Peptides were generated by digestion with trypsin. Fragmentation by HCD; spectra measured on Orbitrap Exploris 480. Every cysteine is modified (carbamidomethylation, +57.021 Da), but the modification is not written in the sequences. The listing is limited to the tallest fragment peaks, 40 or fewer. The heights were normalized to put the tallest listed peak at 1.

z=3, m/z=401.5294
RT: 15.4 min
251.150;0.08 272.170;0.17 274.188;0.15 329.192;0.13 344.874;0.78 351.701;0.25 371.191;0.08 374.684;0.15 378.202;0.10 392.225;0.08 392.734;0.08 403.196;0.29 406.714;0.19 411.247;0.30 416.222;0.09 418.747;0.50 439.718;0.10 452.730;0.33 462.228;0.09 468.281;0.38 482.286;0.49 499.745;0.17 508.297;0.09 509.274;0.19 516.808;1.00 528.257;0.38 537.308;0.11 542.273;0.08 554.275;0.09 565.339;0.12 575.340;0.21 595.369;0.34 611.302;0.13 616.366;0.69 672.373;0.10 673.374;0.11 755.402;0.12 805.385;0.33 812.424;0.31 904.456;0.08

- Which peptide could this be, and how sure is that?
  FGGEGCLAHVR (very high, 99%)

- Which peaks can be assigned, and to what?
  274.188 y2+
378.202 y6++
406.714 y7++
411.247 y3+
462.228 y8-H2O++
482.286 y4+
499.745 y9++
528.257 y10++
595.369 y5+
755.402 y6+
812.424 y7+